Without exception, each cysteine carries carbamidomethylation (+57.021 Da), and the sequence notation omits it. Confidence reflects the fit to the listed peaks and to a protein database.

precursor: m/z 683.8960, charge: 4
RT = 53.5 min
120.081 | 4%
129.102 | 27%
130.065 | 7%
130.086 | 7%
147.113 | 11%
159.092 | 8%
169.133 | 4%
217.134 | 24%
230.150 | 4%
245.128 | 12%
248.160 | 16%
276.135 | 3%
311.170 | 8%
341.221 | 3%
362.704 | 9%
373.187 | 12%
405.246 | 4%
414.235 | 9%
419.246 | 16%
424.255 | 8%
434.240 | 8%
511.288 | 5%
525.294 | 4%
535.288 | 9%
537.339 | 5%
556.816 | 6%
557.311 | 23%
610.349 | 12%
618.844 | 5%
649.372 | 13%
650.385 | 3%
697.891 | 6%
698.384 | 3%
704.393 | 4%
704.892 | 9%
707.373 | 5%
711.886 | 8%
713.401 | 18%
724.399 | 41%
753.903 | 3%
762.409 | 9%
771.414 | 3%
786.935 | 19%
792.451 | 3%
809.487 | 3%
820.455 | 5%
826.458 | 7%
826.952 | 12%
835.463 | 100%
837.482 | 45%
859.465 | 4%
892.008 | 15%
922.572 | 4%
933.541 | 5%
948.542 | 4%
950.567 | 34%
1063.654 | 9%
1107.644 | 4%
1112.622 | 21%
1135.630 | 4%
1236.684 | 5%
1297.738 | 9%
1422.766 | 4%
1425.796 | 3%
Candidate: KVGEPVNLLIPFQGKPRPQVTWTK
Match confidence: firm, 99%
Competing matches: none
Mods: none; Theoretical neutral mass: 2731.5537 Da; Intensity explained: 88%; Bond coverage: 16 of 23; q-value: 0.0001; Taxon: Mus musculus; Observed mass: 2731.555 Da; Order taken from the database: K1-E4, V6-N7, G14-K15, P16-R17, Q19-V20
Ion assignments: Imm-F 120.081, y1-H2O 129.102, y1-NH3 130.086, y1 147.113, Imm-W 159.092, internal PF-CO 217.134, y2-H2O 230.150, internal PF 245.128, y2 248.160, internal FQ 276.135, internal PVN 311.170, internal NLL 341.221, b7^2 362.704, internal PFQ 373.187, b4 414.235, b8^2 419.246, internal PVNL 424.255, y3 434.240, b5 511.288, y4 535.288, internal PVNLL 537.339, y9^2 556.816, y14^3 557.311, y11^2 649.372, y12-H2O^2 704.393, y12-NH3^2 704.892, b7-NH3 707.373, y12^2 713.401, b7 724.399, y6 762.409, y13^2 786.935, a8 809.487, b8-NH3 820.455, y14-H2O^2 826.458, y14-NH3^2 826.952, y14^2 835.463, b8 837.482, y7 859.465, y15^2 892.008, a9 922.572, b9-NH3 933.541, y16^2 948.542, b9 950.567, b10 1063.654, y9 1112.622, y11 1297.738, y12 1425.796

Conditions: Source species: Mus musculus. Sample conditions: strain: PWK/PhJ; material: heart. Protease for the digest: trypsin. The instrument was Orbitrap Exploris 480, and the fragmentation method was HCD.